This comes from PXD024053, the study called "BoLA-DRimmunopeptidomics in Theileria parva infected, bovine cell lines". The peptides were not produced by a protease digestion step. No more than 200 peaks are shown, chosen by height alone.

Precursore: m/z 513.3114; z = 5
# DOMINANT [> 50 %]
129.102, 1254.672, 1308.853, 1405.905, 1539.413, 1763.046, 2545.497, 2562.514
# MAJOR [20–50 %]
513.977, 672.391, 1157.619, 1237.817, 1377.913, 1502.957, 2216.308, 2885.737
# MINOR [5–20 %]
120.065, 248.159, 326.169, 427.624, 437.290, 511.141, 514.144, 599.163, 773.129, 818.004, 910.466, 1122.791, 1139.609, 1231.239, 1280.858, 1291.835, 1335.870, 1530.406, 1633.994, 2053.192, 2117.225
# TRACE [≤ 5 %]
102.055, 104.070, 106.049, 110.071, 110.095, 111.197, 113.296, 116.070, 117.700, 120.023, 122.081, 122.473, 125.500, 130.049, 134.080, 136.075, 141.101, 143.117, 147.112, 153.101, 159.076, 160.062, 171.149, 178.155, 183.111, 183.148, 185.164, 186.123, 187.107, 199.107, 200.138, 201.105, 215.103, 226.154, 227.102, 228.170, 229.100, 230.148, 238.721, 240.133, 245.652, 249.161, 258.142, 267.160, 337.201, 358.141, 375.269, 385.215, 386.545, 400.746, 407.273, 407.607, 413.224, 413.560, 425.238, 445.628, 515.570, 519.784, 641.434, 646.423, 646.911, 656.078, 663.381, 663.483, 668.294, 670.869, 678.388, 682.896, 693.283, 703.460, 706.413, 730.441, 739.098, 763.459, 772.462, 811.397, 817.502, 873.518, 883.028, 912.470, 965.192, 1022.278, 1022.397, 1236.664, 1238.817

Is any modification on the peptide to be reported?
No.

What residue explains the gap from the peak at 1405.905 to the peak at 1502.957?
The residue mass of proline (P) is 97.053, which matches the gap of 97.052.

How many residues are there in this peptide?
22 residues in total.

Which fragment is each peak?
y1 = 120.065, y2 = 248.159, y6 = 672.391, y7^2 = 400.746, y10 = 1157.619, y10^3 = 386.545, y11 = 1254.672, b9 = 1122.791, b10 = 1237.817, b11 = 1308.853, b12 = 1405.905, b12^2 = 703.460, b13 = 1502.957, b14 = 1633.994, b14^2 = 817.502, b15 = 1763.046, b18 = 2117.225, b18^3 = 706.413, b19 = 2216.308, b20^3 = 772.462, y1-H2O = 102.055, y2-H2O = 230.148, y2-NH3^2 = 116.070, y10-H2O = 1139.609, y11-H2O = 1236.664, b11-NH3 = 1291.835, b11-NH3^2 = 646.423, b15-NH3^2 = 873.518, a11 = 1280.858, a12 = 1377.913, precursor = 2562.514, int. PE-CO = 199.107, int. KA = 200.138, int. PM-CO = 201.105, int. KP = 226.154, int. PE = 227.102, int. VK = 228.170, int. PM = 229.100, int. EK-H2O = 240.133, int. EK = 258.142, int. PEV = 326.169, int. PME = 358.141, int. PEVV = 425.238, y2 M+1 = 249.161, b10 M+1 = 1238.817

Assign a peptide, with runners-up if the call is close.
  LKRLRKAKKDAPPMEKPEVVKT	secure, 99%

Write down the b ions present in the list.
b9, b10, b11, b12, b13, b14, b15, b18, b19 and b20.